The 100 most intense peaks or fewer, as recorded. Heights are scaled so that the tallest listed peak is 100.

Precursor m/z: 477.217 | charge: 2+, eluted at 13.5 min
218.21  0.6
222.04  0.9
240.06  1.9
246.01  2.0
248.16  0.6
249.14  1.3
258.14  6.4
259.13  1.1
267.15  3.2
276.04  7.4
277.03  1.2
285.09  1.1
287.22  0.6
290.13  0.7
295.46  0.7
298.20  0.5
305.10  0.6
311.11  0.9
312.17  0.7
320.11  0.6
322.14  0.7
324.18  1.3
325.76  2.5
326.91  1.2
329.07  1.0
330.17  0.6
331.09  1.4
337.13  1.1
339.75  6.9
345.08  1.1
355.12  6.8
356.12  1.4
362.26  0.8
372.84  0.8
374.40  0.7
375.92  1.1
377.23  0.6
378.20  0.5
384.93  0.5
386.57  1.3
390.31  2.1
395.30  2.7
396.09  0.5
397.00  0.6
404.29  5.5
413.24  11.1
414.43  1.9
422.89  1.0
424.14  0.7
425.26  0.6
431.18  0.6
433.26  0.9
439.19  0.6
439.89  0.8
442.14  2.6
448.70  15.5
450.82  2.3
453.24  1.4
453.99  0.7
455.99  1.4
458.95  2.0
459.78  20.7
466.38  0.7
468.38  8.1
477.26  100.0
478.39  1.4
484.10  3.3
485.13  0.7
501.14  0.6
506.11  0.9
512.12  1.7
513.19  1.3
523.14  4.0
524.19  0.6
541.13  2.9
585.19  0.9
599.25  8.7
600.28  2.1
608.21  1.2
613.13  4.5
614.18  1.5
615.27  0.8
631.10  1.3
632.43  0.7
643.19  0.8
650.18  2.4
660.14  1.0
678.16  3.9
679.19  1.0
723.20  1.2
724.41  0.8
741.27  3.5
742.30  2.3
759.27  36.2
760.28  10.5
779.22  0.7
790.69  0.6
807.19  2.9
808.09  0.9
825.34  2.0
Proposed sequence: GHC[Carbamidomethyl]SVHEK (99%)
PTMs: carbamidomethylation on C3
Theoretical neutral mass: 952.4185 Da
Share of listed intensity explained: 43%
Backbone bonds with an ion: 7 of 7
Protein's organism: Bacillus subtilis
Neutral mass: 952.419 Da
Stretches of unproven order: none
Fragment matches:
759.27,y6+
448.70,y7++
413.24,y3+
760.28,y6+ iso1
599.25,y5+
468.38,precursor-H2O++
276.04,y2+
339.75,b6++
355.12,b3+
258.14,y2-H2O+
404.29,b7++
523.14,b5-H2O+
678.16,b6+
741.27,y6-H2O+
807.19,b7+
541.13,b5+
442.14,b4+
600.28,y5+ iso1
414.43,y3+ iso1
512.12,y4+
356.12,b3+ iso1
337.13,b3-H2O+
679.19,b6+ iso1
660.14,b6-H2O+
808.09,b7+ iso1
524.19,b5-H2O+ iso1

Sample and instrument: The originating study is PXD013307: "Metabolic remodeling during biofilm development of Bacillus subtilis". In terms of species, the sample is from Bacillus subtilis subsp. subtilis NCIB 3610 = ATCC 6051 = DSM 10. Conditions of this sample: strain: NCIB 3610; material: pellicle biofilm cells; time: 28 h. The protease used was trypsin. The fragments were produced by HCD. Fragment m/z values are accurate only to about 0.5.